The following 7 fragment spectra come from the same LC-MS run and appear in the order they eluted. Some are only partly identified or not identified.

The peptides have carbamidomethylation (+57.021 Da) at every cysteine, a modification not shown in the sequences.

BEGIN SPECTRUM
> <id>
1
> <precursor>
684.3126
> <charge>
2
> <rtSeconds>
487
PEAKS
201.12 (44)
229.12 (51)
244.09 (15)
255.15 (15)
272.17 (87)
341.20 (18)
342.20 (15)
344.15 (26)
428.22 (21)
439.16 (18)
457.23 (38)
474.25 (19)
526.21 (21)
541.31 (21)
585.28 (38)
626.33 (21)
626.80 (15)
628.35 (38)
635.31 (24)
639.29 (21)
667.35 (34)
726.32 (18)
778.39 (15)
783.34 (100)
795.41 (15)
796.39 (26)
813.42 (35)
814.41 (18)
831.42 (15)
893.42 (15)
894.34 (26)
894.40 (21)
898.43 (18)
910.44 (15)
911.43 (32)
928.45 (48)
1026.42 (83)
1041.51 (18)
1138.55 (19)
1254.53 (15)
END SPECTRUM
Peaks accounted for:
a2+ 201.12
b2+ 229.12
int DQ 244.09
y2-NH3+ 255.15
y2+ 272.17
y3-H3PO4+ 341.20
b3+ 342.20
int DID 344.15
y3+ 439.16
b4+ 457.23
y5-H3PO4+ 541.31
b5+ 585.28
y5+ 639.29
y6+ 726.32
y7+ 783.34
y8-H3PO4+ 813.42
y9-H3PO4+ 928.45
y9+ 1026.42
y11+ 1254.53
First choice: IDIDQGSLSS[+79.9663]PR
Confidence in the match: very strong
Precursor error: -1.7 ppm
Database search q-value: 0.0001
Stretches of unproven order: L8-S9, P11-R12

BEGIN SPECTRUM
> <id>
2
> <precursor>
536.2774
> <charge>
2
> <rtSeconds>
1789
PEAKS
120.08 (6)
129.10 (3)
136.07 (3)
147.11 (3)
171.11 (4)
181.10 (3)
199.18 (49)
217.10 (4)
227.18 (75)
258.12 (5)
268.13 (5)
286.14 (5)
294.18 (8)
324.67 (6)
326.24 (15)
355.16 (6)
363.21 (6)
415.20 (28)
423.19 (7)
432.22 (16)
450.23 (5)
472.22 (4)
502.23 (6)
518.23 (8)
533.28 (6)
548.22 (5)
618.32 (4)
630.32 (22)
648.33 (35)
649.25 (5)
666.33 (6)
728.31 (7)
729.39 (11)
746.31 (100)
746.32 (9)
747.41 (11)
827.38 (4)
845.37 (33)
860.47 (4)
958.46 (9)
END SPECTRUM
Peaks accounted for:
immonium F 120.08
y1-H2O+ 129.10
y1+ 147.11
a2+ 199.18
b2+ 227.18
int PTS-H2O 268.13
int PTS 286.14
y2+ 294.18
y6-H3PO4++ 324.67
b3+ 326.24
y7++ 423.19
y4-H3PO4+ 450.23
y4+ 548.22
y6-H3PO4+ 648.33
y5+ 649.25
y6-H2O+ 728.31
y6+ 746.31
y7-H3PO4+ 747.41
y7-H2O+ 827.38
y7+ 845.37
y8-H3PO4+ 860.47
y8+ 958.46
First choice: ILVPTSS[+79.9663]FK
Confidence in the match: weak
Could also be: ILVPTS[+79.9663]SFK (weak)
The peaks do not settle the modification site.

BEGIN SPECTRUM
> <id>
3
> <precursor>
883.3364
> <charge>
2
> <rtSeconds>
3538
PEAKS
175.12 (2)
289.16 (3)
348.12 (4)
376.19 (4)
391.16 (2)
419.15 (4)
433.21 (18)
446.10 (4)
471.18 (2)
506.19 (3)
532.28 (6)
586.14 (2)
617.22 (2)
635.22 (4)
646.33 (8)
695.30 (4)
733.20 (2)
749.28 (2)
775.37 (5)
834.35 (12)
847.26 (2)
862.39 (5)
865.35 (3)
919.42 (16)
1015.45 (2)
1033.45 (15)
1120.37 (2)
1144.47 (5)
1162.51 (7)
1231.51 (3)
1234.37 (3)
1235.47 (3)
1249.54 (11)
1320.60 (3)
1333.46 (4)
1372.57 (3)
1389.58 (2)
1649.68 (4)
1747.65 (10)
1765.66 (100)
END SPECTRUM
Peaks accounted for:
y1+ 175.12
y2+ 289.16
b3-H3PO4+ 348.12
y3+ 376.19
b4-H3PO4+ 419.15
y4+ 433.21
b3+ 446.10
b5-H3PO4+ 506.19
y5+ 532.28
b5-H2O+ 586.14
b6-H3PO4+ 635.22
y6+ 646.33
y14-H3PO4++ 695.30
b6+ 733.20
b7-H3PO4+ 749.28
y7+ 775.37
p-H3PO4++ 834.35
b7+ 847.26
y8+ 862.39
y9+ 919.42
y10-H2O+ 1015.45
y10+ 1033.45
b10+ 1120.37
y11+ 1162.51
y12-H2O+ 1231.51
b11+ 1234.37
b12-H3PO4+ 1235.47
y12+ 1249.54
b12+ 1333.46
y14-H3PO4+ 1389.58
p+ 1765.66
First choice: YDS[+79.9663]ASENGSENVGSNR
Confidence in the match: very strong
Precursor error: -0.3 ppm
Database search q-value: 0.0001
Stretches of unproven order: Y1-S3

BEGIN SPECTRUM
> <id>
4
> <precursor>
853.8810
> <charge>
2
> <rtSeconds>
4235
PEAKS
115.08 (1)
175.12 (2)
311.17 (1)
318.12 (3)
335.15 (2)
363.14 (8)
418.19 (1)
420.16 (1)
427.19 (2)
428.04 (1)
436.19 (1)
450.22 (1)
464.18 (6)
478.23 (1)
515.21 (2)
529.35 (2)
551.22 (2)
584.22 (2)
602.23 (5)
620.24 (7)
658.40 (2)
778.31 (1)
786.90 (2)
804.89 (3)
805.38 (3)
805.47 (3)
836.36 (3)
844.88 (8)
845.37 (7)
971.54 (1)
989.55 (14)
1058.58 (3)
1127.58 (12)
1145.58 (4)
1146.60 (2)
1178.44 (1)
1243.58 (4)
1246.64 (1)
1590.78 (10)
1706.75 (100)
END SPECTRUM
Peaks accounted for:
y1+ 175.12
a3+ 335.15
b3+ 363.14
b4+ 464.18
y4+ 529.35
b5+ 551.22
b6-H3PO4+ 620.24
y5+ 658.40
p-H3PO4++ 804.89
y6+ 805.47
p-H2O++ 844.88
p-NH3++ 845.37
y8-H2O+ 971.54
y8+ 989.55
y9-H3PO4+ 1058.58
b10+ 1178.44
y10+ 1243.58
y11-H3PO4+ 1246.64
p+ 1706.75
First choice: [-17.0265]-QNHTSS[+79.9663]PSFEQLIR
Confidence in the match: very strong
Precursor error: +0.8 ppm
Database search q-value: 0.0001
Stretches of unproven order: Q1-H3, P7-S8, Q11-I13

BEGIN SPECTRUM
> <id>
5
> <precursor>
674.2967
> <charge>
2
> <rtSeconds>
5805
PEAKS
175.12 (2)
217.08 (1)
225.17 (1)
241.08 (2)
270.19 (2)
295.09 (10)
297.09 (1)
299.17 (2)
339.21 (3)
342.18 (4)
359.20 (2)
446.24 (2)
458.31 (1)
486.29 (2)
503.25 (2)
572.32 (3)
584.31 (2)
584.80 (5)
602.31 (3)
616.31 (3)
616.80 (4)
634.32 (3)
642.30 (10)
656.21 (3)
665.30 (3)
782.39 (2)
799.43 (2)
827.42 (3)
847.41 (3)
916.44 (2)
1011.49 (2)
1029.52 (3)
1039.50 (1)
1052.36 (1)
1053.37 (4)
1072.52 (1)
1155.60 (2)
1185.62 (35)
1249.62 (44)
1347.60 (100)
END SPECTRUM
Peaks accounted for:
y1+ 175.12
b2+ 270.19
b3-H3PO4+ 339.21
y3-NH3+ 342.18
y3+ 359.20
y4+ 446.24
b4-H3PO4+ 486.29
y5+ 503.25
p-H2O++ 665.30
First choice: RLS[+79.9663]FNM[+15.9949]GSPSR
Confidence in the match: strong
Precursor error: -1.0 ppm
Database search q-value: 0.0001
Stretches of unproven order: R1-L2, S3-M6, P9-S10

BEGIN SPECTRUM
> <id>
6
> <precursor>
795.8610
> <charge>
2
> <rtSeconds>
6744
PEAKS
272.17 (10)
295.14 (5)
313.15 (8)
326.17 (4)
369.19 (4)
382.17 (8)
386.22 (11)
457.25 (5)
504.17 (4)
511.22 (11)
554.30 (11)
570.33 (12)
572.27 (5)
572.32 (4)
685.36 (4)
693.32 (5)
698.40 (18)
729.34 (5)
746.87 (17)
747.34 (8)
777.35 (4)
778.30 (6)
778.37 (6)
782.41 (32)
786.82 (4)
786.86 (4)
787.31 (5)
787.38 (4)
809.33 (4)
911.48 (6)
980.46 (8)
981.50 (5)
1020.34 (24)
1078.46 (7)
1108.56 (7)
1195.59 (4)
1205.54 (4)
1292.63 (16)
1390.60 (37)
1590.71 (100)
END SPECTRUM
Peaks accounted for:
y2+ 272.17
int PDL 326.17
y3-NH3+ 369.19
y3+ 386.22
y4+ 457.25
y5+ 570.33
y6+ 685.36
p-H3PO4++ 746.87
y7+ 782.41
p-H2O++ 786.86
y9+ 1078.46
y12-H3PO4+ 1292.63
y12+ 1390.60
p+ 1590.71
First choice: LSPSQS[+79.9663]EPDLANPR
Confidence in the match: very strong
Precursor error: -0.8 ppm
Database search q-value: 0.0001
Stretches of unproven order: L1-S2, P3-Q5, S6-E7, P13-R14

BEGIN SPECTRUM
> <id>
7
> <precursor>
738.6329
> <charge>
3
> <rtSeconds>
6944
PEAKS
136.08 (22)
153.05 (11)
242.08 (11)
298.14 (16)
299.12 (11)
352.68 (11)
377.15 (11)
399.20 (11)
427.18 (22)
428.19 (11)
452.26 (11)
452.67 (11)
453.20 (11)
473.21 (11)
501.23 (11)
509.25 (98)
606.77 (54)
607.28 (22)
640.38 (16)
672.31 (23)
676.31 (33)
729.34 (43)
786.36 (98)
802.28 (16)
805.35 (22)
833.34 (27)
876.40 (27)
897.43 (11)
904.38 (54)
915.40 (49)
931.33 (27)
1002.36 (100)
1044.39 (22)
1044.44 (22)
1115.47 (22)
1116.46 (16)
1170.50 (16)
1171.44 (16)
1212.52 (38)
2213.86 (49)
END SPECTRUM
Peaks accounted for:
immonium Y 136.08
int EAP 298.14
b9-H3PO4++ 501.23
y5+ 509.25
y12++ 606.77
y6+ 672.31
y7+ 729.34
y8+ 786.36
b6+ 802.28
b7-H3PO4+ 833.34
b8-H3PO4+ 904.38
y9+ 915.40
b7+ 931.33
b8+ 1002.36
y10+ 1044.44
y11+ 1115.47
y12+ 1212.52
First choice: S[+79.9663]RYGEEEAPAEEGGYGGYGR
Confidence in the match: very strong
Precursor error: +3.2 ppm
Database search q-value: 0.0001
Stretches of unproven order: S1-E6, G16-R20

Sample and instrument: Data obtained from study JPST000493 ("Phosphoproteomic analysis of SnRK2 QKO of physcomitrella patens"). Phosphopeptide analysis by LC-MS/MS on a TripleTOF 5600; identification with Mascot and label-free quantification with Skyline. Experimental condition: organism: Physcomitrella patens. Protease used: trypsin. The spectra were recorded on TripleTOF 5600.